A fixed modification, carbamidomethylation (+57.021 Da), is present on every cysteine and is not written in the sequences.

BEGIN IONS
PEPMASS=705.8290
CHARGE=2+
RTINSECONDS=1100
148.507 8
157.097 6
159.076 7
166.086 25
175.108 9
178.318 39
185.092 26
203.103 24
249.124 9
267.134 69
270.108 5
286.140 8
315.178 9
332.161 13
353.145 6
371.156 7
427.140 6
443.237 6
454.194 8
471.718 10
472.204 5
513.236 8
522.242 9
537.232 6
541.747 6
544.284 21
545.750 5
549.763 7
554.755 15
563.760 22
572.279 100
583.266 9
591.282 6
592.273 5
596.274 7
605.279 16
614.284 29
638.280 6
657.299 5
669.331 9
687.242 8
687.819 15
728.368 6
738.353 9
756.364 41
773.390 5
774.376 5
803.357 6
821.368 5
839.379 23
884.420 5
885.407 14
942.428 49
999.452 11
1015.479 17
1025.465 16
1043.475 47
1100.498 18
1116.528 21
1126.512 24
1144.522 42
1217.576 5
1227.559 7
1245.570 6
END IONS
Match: ASRQEPSQ[Deamidated]GTTTF
Match confidence: confident, 98%
Mods: deamidation on Q8; Calculated mass: 1409.6423 Da; Error: +0.8 ppm; Explained intensity: 74%; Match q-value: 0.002; Source protein: Immunoglobulin heavy constant alpha 1 (IGHA1, P01876); Species: Homo sapiens; Precursor neutral mass: 1409.643 Da; Order not fixed by the main ion series: A1-S2
Ions assigned: int PS-CO 157.097 | b2 159.076 | y1 166.086 | int TT-CO 175.108 | int PS 185.092 | int TT 203.103 | y2-H2O 249.124 | y2 267.134 | b3 315.178 | int PSQ[Deamidated]G 371.156 | b4 443.237 | b9 2+ 471.718 | int PSQ[Deamidated]GT 472.204 | b10-H2O 2+ 513.236 | b10 2+ 522.242 | a5 544.284 | b11-H2O 2+ 563.760 | b5 572.279 | b12-H2O 2+ 614.284 | b6 669.331 | a7 728.368 | b7-H2O 738.353 | b7 756.364 | y8-H2O 821.368 | y8 839.379 | b8 885.407 | b9 942.428 | a10 1015.479 | b10-H2O 1025.465 | b10 1043.475 | a11 1116.528 | b11-H2O 1126.512 | b11 1144.522 | a12 1217.576 | b12-H2O 1227.559 | b12 1245.570

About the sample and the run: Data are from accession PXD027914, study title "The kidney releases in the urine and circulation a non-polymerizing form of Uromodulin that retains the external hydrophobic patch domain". The sample originates from Homo sapiens. The sample: method: Orbitrap Fusion Lumos, chymotrypsin digest, EThcD. Protease for the digest: chymotrypsin. Fragmentation type: HCD.